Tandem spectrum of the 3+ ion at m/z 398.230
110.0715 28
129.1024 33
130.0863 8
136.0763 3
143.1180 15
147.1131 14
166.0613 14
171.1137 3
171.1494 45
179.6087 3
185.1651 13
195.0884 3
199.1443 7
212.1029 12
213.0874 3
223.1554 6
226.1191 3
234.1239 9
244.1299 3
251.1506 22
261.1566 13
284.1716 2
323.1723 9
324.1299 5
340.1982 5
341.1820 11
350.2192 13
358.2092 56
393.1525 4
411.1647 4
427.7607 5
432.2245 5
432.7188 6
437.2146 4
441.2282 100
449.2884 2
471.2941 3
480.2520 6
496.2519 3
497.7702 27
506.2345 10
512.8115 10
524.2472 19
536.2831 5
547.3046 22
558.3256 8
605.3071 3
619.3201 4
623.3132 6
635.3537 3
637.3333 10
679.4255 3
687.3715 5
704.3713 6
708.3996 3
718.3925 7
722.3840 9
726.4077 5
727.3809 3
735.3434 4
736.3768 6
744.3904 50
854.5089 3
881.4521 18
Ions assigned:
  147.1131 y1+
  261.1566 y2+
  358.2092 y3+
  179.6087 y3++
  471.2941 y4+
  558.3256 y5+
  687.3715 y6+
  744.3904 y7+
  881.4521 y8+
  441.2282 y8++
  497.7702 y9++
  547.3046 y10++
  199.1443 b2+
  449.2884 b4+
  635.3537 b6+
  722.3840 b7+
  129.1024 y1-H2O+
  130.0863 y1-NH3+
  244.1299 y2-NH3+
  340.1982 y3-H2O+
  341.1820 y3-NH3+
  432.2245 y8-H2O++
  432.7188 y8-NH3++
  704.3713 b7-H2O+
  171.1494 a2+
  195.0884 int(HG)
  212.1029 int(PN)
  223.1554 int(IH-CO)
  251.1506 int(IH)
  324.1299 int(HGE)
  350.2192 int(VIH)
  411.1647 int(HGES)
  437.2146 int(IHGE)
  110.0715 Imm-H
Interpretation: VVIHGESLPNK
Confidence: 99%
Modified residues: none
Formula: C53H89N15O16
Calculated mass: 1191.6612 Da
Share of listed intensity explained: 74%
Backbone bonds with an ion: 10 of 10
Protein: Methyl-coenzyme M reductase I, protein D (mcrD, Q6LWZ8)
Organism: Methanococcus maripaludis
Residues the ladder does not order: none

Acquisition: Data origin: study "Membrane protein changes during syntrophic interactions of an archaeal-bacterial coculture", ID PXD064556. Organisms in this study: Nitratidesulfovibrio vulgaris str. Hildenborough and Methanococcus maripaludis S2. Sample details: treatment: monoculture; material: whole cells; medium: CCMA medium, anaerobic, 37 °C; time: stationary phase. Proteins were subjected to digestion with trypsin. Peptides were fragmented with HCD and the spectra were recorded on Orbitrap Exploris 480.